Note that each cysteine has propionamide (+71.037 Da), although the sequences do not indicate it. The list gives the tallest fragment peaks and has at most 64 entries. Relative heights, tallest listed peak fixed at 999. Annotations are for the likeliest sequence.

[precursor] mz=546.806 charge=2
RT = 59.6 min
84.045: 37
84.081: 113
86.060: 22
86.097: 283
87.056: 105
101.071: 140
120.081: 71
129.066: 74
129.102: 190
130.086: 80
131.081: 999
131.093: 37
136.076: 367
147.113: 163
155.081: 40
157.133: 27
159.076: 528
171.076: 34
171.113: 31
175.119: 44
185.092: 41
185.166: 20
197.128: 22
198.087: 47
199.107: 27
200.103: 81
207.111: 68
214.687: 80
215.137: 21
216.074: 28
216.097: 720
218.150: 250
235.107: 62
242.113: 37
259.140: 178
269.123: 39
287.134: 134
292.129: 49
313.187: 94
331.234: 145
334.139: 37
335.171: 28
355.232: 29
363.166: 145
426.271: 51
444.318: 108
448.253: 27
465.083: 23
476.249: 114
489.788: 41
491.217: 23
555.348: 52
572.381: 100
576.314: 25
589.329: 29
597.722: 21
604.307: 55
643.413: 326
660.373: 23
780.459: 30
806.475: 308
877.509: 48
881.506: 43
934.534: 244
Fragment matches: imm(Q-NH3) = 84.05, imm(K-NH3) = 84.08, imm(L/I) = 86.10, imm(Q) = 101.07, internal-AG = 129.07, y1-H2O = 129.10, y1-NH3 = 130.09, a2 = 131.08, imm(Y) = 136.08, y1 = 147.11, b2 = 159.08, b3-H2O = 198.09, internal-AQ = 200.10, internal-AY-CO = 207.11, b3 = 216.10, y2 = 218.15, internal-AY = 235.11, a4 = 259.14, b4-H2O = 269.12, b4 = 287.13, internal-GAY = 292.13, internal-AQL = 313.19, y3 = 331.23, internal-QLI = 355.23, internal-YAQ = 363.17, internal-AQLI = 426.27, y4 = 444.32, internal-YAQL = 476.25, y5-NH3 = 555.35, y5 = 572.38, y6 = 643.41, y7 = 806.48, y8 = 877.51, y9 = 934.53
Sequence: SAGAYAQLIAK
Match probability: 99%
Other candidates: none in contention
Modified residues: none
Calculated mass: 1091.5975 Da
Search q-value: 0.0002
Precursor neutral mass: 1091.597 Da

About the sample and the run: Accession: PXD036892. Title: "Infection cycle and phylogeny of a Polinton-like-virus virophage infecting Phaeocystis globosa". Conditions of this sample: method: Q Exactive HF. The proteins had been digested by trypsin. The experiment used HCD for fragmentation.